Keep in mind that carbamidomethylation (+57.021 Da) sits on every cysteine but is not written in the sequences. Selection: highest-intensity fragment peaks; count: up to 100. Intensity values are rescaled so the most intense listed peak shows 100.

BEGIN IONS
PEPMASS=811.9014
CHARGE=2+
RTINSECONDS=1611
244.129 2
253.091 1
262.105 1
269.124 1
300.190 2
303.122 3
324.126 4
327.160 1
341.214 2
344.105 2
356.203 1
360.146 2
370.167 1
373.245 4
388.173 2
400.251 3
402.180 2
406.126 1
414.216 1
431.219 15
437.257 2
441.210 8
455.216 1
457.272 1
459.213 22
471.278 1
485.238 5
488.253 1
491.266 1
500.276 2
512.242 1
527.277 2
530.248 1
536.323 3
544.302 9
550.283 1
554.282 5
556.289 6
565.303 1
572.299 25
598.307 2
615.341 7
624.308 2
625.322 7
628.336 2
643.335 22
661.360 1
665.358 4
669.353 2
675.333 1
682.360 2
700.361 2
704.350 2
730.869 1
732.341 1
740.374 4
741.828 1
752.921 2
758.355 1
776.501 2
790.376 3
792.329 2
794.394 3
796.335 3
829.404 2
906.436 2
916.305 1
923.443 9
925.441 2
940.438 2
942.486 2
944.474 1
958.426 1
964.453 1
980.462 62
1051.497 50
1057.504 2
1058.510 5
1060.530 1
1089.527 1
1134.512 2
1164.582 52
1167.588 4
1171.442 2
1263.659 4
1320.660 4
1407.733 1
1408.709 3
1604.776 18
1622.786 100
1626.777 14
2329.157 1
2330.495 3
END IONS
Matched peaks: y4 = 536.32 | y5 +E = 665.36 | y6 +E = 794.39 | y7 +E = 923.44 | y8 +G = 980.46 | y9 +A = 1051.50 | y10 +I = 1164.58 | y11 +V = 1263.66 | y12 +G = 1320.66 | y13 +S = 1407.73 | y13++ = 704.35 | b4 = 303.12 | b5 +G = 360.15 | b6 +V = 459.21 | b7 +I = 572.30 | b8 +A = 643.34 | b9 +G = 700.36 | b10 +E = 829.40 | b11 +E = 958.43 | y7-NH3 = 906.44 | y14-H2O++ = 730.87 | b6-H2O = 441.21 | b7-H2O = 554.28 | b8-H2O = 625.32 | b9-H2O = 682.36 | b11-H2O = 940.44 | a6 = 431.22 | a7 = 544.30 | a8 = 615.34 | p = 1622.79 | internal SGV = 244.13 | internal GVIA = 341.21
Best match: SGASGVIAGEEEYVVR (99%)
Mods: none; Chemical formula: C69H111N19O26; Precursor error: -4.0 ppm; Bonds covered: 10 of 15; Taxon: Periconia digitata; Observed mass: 1621.788 Da; Order taken from the database: S1-A3, Y13-R16

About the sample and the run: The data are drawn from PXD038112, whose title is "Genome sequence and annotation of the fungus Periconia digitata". Sample species: Periconia digitata. The sample: strain: Y3 (CNCM I-4278); material: mycelium. The proteins underwent trypsin digestion. Instrument | timsTOF Pro.